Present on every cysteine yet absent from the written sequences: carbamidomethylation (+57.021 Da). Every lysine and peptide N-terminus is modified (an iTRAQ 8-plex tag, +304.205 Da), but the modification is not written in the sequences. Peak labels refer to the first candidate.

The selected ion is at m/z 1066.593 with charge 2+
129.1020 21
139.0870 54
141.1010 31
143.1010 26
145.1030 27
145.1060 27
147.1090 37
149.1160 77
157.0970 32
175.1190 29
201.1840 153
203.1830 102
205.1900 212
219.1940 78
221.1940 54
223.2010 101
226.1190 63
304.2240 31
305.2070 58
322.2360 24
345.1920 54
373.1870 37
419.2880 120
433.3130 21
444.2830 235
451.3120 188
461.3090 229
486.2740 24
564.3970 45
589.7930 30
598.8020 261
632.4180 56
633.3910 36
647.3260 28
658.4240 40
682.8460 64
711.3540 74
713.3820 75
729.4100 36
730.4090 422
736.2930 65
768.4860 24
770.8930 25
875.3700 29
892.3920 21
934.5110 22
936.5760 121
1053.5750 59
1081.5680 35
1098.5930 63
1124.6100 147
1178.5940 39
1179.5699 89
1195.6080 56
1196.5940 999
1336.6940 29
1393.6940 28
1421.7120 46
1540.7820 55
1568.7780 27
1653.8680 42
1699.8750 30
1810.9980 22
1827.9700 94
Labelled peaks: y1 +K at 451.3120; y2 +L at 564.3970; y4 +GF at 768.4860; y6 +PA at 936.5760; b1 +R at 461.3090; b4 +PGD at 730.4090; b6 +FG at 934.5110; b7 +F at 1081.5680; b8 +D at 1196.5940; b8^2 at 598.8020; b9^2 +P at 647.3260; b10^2 +A at 682.8460; b11 +G at 1421.7120; b11^2 at 711.3540; b12 +F at 1568.7780; y13-18 at 1653.8680; b4-17 at 713.3820; b8-18 at 1178.5940; b8-17 at 1179.5699; b8-18^2 at 589.7930; a1 at 433.3130; a7 at 1053.5750; a12 at 1540.7820; int(PAG) at 226.1190; int(PAGF) at 373.1870
Rank 1: RPGDFGFDPAGFLK 99%
PTMs: only the fixed ones
Molecular formula: C86[13C]14H150N24[15N]2O25
Calculated mass: 2131.1676 Da
Share of listed intensity explained: 56%
Bonds covered: 10 of 13
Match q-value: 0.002
Source protein: Protein fucoxanthin chlorophyll a/c protein (Lhcr4, B7FQE1)
Residues: 160-173
Neutral mass: 2131.171 Da

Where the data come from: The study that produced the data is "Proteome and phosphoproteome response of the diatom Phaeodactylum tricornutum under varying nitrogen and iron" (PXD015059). The origin of the sample is Phaeodactylum tricornutum. Experimental condition: material: cells. Enzyme used for proteolysis: trypsin. These spectra were measured on LTQ Orbitrap Velos.